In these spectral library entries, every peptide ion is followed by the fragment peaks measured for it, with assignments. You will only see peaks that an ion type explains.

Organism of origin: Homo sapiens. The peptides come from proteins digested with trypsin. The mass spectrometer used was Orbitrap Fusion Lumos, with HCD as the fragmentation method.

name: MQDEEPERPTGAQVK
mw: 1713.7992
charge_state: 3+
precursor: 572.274
mz: [147.11, 217.08, 227.07, 241.08, 243.08, 244.09, 245.08, 246.18, 259.09, 260.11, 374.12, 375.13, 428.75, 533.28, 541.80, 566.60, 597.32, 606.32, 661.84, 670.84, 700.40, 719.35, 728.36, 783.38, 783.87, 792.39, 1082.60]
intensity: [13, 2, 2, 3, 9, 3, 4, 7, 2, 15, 3, 2, 3, 3, 46, 3, 4, 14, 5, 22, 6, 3, 100, 6, 40, 27, 6]
ion: ["y1", "internal DE-CO", "internal DE-H2O", "internal EE-H2O", "b2-NH3", "internal QD", "internal DE", "y2", "internal EE", "b2", "internal DEE", "b3", "y8^2", "y10-NH3^2", "y10^2", "p-NH3^3", "y11-H2O^2", "y11^2", "y12-H2O^2", "y12^2", "y7", "y13-H2O^2", "y13^2", "y14-H2O^2", "y14-NH3^2", "y14^2", "y10"]
Assignment confidence: very high

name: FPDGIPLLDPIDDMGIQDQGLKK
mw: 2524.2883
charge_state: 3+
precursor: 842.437
mz: [213.09, 217.13, 270.11, 275.21, 324.23, 326.17, 360.16, 383.19, 417.18, 439.26, 441.20, 445.32, 502.27, 530.26, 573.37, 688.40, 740.40, 770.39, 779.40, 816.46, 893.46, 929.54, 968.51, 986.56, 990.02, 998.52, 1117.60, 1178.64, 1232.63, 1347.66, 1408.71, 1460.75, 1557.79, 1672.83]
intensity: [16, 13, 40, 12, 14, 17, 11, 36, 28, 73, 16, 12, 100, 53, 31, 11, 17, 8, 52, 37, 21, 7, 54, 55, 12, 88, 26, 8, 28, 49, 10, 10, 67, 12]
ion: ["internal PD", "a2", "internal PDG", "y2", "internal IPL", "internal LDP", "b3", "internal PDGI", "b4", "internal PLLD", "internal DPID", "y4", "a5", "b5", "y5", "y6", "b7", "y14-H2O^2", "y14^2", "y7", "y16^2", "y8", "b9", "y9", "y18-NH3^2", "y18^2", "y10", "b11", "y11", "y12", "b13", "y13", "y14", "y15"]
Assignment confidence: very high

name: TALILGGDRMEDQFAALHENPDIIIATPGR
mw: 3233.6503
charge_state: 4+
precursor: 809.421
mz: [157.13, 173.09, 175.12, 185.13, 199.18, 227.18, 244.09, 286.18, 312.17, 329.19, 391.16, 399.26, 430.24, 501.28, 614.36, 727.45, 908.45, 946.14, 983.84, 1021.54, 1092.03, 1157.61, 1166.66, 1198.07, 1254.62, 1272.63, 1295.70, 1311.15]
intensity: [42, 42, 21, 26, 27, 16, 38, 84, 16, 24, 19, 25, 61, 89, 89, 30, 55, 57, 23, 17, 31, 16, 18, 100, 65, 18, 24, 33]
ion: ["internal AL-CO", "b2", "y1", "internal AL", "internal LI-CO", "internal LI", "internal DQ", "b3", "y3-NH3", "y3", "internal DQF", "b4", "y4", "y5", "y6", "y7", "y25^3", "y26^3", "y27^3", "y28^3", "b20^2", "b11", "y11", "b22^2", "b23^2", "b12", "y12", "b24^2"]
Assignment confidence: very high